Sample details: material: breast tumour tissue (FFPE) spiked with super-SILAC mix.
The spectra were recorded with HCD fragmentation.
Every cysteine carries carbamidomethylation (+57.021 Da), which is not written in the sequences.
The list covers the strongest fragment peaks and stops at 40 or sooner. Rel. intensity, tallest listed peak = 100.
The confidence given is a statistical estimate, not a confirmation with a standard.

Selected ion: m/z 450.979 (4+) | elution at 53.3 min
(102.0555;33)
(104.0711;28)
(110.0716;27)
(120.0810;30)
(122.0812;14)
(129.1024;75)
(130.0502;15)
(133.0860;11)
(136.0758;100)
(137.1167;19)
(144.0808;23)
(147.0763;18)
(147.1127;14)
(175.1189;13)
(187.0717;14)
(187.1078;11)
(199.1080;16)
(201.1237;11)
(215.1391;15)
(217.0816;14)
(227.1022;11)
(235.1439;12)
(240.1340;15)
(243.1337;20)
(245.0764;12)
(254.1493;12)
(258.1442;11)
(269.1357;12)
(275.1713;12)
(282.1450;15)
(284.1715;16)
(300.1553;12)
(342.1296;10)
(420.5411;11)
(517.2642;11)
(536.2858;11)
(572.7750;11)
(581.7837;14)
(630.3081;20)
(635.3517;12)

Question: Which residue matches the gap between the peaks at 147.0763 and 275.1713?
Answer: The difference is 128.0950, which corresponds to lysine (K), residue mass 128.0950.

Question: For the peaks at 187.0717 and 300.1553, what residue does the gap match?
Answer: They sit 113.0836 apart, and that matches leucine or isoleucine (L/I) (residue mass 113.0841).

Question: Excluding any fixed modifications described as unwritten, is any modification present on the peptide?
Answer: No, none.

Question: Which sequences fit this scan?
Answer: EGLELPEDEEEKKKQ
Match confidence: secure, 99%

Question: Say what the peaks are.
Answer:
a1 102.0555
y10^2 630.3081
y1 147.0763
y1-NH3 130.0502
b3-H2O 282.1450
b2 187.0717
y9^2 581.7837
b3 300.1553
y2 275.1713
y8^2 517.2642
y2-NH3 258.1442
y9-H2O^2 572.7750
y10^3 420.5411
int. PED 342.1296

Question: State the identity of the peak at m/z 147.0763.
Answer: Peak m/z 147.0763 -> y1: the last residue (Q), charge 1+.

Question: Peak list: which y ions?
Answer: y1, y2, y8, y9 and y10.

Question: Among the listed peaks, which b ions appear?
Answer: b2 and b3.